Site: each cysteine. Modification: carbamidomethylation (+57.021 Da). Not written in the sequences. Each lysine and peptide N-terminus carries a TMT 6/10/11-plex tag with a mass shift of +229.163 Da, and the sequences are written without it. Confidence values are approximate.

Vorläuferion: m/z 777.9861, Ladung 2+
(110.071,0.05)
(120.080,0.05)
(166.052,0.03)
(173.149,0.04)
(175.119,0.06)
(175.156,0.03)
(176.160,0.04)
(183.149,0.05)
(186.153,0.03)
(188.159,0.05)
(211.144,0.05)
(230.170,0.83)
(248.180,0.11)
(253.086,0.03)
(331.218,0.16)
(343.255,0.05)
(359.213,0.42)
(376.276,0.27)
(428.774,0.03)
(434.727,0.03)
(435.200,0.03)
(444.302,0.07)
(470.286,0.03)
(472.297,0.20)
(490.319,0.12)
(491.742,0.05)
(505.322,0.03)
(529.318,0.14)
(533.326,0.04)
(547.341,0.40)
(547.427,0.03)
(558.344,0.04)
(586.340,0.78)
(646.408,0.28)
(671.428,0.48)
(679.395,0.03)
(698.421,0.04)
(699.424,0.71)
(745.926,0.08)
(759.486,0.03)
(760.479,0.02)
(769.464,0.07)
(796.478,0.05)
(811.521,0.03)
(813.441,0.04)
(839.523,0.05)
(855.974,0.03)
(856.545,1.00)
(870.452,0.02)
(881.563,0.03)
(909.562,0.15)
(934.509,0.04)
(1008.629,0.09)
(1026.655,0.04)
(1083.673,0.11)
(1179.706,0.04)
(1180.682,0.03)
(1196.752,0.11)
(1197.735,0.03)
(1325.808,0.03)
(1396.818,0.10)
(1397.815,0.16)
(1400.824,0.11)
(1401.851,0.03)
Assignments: internal IP-28 = 183.149, internal IP = 211.144, intact tag = 230.170, a1 = 331.218, b1 = 359.213, y1 = 376.276, y6^2+ = 428.774, a2 = 444.302, b2 = 472.297, y2 = 490.319, b3 = 529.318, y3 = 547.341, a4 = 558.344, b4 = 586.340, y4 = 646.408, a5 = 671.428, b5 = 699.424, y5 = 759.486, precursor-17^2+ = 769.464, b6 = 796.478, y6-17 = 839.523, y6 = 856.545, a7 = 881.563, b7 = 909.562, b8 = 1008.629, y8 = 1026.655, y9 = 1083.673, y10 = 1196.752
Proposed peptides:
* ELGGIPIVGNK	0.99
Mods: only the fixed ones
Theoretical neutral mass: 1553.9547 Da
Share of listed intensity explained: 80%
Backbone bonds with an ion: 10 of 10
Organism: Mus musculus
Precursor neutral mass: 1553.958 Da

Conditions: The study's record names Homo sapiens and Mus musculus. Protease used: trypsin. How were the ions fragmented? By HCD.